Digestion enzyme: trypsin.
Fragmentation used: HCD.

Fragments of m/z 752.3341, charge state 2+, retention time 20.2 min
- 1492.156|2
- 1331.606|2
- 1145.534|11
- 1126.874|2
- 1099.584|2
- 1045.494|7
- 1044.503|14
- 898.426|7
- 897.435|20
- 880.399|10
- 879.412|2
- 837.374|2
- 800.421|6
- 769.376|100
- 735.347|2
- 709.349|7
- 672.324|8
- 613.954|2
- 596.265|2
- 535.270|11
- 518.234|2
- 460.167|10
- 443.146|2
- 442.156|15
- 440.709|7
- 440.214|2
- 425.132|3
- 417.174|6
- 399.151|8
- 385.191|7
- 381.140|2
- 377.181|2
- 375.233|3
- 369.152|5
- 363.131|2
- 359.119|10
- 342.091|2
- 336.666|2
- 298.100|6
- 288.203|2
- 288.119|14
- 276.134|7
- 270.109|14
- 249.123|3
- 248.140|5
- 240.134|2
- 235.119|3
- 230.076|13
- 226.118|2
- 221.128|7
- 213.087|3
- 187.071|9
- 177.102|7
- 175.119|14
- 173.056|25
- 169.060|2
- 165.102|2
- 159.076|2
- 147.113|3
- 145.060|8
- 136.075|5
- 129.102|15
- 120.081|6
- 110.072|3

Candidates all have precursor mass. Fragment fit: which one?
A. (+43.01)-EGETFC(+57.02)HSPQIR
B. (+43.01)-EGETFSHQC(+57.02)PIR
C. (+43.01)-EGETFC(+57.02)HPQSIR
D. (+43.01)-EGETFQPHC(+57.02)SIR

D, peptide (+43.01)-EGETFQPHC(+57.02)SIR.

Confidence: very high
Peak assignments: 175.119 is y1 | 288.203 is y2 | 375.233 is y3 | 535.270 is y4 | 672.324 is y5 | 769.376 is y6 | 385.191 is y6++ | 897.435 is y7 | 1044.503 is y8 | 1331.606 is y11 | 173.056 is b1 | 230.076 is b2 | 359.119 is b3 | 460.167 is b4 | 518.234 is y4-NH3 | 440.214 is y7-H2O++ | 440.709 is y7-NH3++ | 442.156 is b4-H2O | 145.060 is a1 | 159.076 is int(GE-CO) | 169.060 is int(GE-H2O) | 187.071 is int(GE) | 221.128 is int(TF-CO) | 226.118 is int(QP) | 235.119 is int(PH) | 248.140 is int(FQ-CO) | 249.123 is int(TF) | 270.109 is int(GET-H2O) | 276.134 is int(FQ) | 288.119 is int(GET) | 377.181 is int(TFQ) | 110.072 is imm(H) | 120.081 is imm(F)